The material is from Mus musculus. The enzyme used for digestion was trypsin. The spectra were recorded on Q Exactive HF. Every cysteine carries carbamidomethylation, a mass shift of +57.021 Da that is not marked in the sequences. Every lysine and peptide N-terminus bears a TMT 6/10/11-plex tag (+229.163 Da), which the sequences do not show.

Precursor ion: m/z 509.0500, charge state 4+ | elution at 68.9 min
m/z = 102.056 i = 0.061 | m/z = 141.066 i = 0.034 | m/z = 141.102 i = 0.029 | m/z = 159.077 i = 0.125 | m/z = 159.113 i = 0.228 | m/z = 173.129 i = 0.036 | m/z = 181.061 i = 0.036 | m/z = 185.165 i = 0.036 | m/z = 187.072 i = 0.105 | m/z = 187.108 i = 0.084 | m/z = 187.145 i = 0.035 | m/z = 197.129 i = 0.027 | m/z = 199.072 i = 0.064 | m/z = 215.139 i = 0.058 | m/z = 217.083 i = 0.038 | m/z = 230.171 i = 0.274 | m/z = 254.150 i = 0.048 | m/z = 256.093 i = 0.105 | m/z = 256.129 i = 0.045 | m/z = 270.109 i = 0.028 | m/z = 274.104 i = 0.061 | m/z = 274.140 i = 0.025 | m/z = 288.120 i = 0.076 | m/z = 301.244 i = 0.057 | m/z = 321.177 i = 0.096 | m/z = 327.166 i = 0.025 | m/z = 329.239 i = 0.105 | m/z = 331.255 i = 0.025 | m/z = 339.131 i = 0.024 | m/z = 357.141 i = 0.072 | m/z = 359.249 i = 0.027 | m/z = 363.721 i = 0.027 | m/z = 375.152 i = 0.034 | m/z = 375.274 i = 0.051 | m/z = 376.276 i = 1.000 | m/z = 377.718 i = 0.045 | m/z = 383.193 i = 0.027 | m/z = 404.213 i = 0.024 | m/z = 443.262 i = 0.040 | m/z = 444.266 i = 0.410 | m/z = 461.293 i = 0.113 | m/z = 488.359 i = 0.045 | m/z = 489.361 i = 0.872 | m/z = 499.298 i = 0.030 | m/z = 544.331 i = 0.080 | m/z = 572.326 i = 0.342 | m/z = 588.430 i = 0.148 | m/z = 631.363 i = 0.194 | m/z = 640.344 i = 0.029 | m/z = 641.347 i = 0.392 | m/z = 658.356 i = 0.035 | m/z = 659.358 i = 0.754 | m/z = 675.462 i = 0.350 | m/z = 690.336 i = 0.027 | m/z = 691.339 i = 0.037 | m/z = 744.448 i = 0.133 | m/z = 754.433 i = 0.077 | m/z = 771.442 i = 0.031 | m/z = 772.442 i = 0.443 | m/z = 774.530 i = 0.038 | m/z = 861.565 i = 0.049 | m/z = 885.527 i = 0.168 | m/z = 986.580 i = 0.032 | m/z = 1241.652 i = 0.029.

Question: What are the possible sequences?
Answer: VDQSILTGESVSVIK [strong]

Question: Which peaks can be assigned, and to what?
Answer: 376.276: y1 | 489.361: y2 | 588.430: y3 | 675.462: y4 | 774.530: y5 | 861.565: y6 | 329.239: b1 | 444.266: b2 | 572.326: b3 | 659.358: b4 | 772.442: b5 | 885.527: b6 | 986.580: b7 | 359.249: y1-NH3 | 641.347: b4-H2O | 754.433: b5-H2O | 1241.652: b10-H2O | 301.244: a1 | 544.331: a3 | 631.363: a4 | 744.448: a5 | 141.066: int TG-H2O | 159.077: int TG | 159.113: int SV-CO | 187.072: int GE | 187.108: int SV | 187.145: int LT-CO | 197.129: int LT-H2O | 199.072: int ES-H2O | 215.139: int LT | 217.083: int ES | 256.093: int GES-H2O | 256.129: int SVS-H2O | 270.109: int TGE-H2O | 274.104: int GES | 274.140: int SVS | 288.120: int TGE | 375.152: int TGES | 102.056: imm(E) | 230.171: intact tag

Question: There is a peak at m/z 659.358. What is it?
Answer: It is b4 at m/z 659.358: the first 4 residues (VDQS), charge 1+.

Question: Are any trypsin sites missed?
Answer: It has none.